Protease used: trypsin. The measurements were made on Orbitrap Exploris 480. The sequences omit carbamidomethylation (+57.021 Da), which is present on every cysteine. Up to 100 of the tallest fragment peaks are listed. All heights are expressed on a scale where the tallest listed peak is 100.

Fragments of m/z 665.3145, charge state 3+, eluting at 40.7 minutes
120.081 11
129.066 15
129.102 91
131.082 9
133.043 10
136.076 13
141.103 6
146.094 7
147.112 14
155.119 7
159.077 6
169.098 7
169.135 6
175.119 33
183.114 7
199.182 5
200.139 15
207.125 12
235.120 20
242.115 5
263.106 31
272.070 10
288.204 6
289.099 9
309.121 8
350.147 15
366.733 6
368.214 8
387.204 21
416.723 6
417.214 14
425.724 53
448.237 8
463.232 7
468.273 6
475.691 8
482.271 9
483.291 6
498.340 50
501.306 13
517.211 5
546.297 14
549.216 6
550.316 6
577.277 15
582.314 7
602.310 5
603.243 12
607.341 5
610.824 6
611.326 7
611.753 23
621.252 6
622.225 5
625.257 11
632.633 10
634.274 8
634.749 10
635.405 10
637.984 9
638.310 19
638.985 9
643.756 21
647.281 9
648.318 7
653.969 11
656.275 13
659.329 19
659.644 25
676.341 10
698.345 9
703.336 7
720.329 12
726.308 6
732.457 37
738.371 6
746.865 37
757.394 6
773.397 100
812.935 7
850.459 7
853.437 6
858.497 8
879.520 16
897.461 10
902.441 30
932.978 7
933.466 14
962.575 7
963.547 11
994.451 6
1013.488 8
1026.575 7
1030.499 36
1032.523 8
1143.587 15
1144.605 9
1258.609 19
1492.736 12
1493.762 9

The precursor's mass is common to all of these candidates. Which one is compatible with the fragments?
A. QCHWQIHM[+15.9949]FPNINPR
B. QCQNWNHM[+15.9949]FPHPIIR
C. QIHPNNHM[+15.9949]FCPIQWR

Candidate B: QCQNWNHM[+15.9949]FPHPIIR.

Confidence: almost certain
Fragment ions: 175.119 [y(1)+], 288.204 [y(2)+], 498.340 [y(4)+], 635.405 [y(5)+], 732.457 [y(6)+], 366.733 [y(6)++], 879.520 [y(7)+], 1026.575 [y(8)+], 582.314 [y(9)++], 853.437 [y(13)++], 289.099 [b(2)+], 550.316 [y(9)-CH4SO++], 272.070 [b(2)-NH3+], 475.691 [b(7)-H2O++], 549.216 [b(8)-H2O++], 659.644 [precursor-NH3+++], 120.081 [F immonium], 133.043 [C(cam) immonium]
Apparently also in the isolation window: KATSIPHDIQEPVECLR (3+, m/z 665.01): 200.139 [b(2)+], 448.237 [y(3)+], 501.306 [b(5)+], 577.277 [y(4)+], 902.441 [y(7)+], 1143.587 [y(9)+], 1492.736 [y(12)+]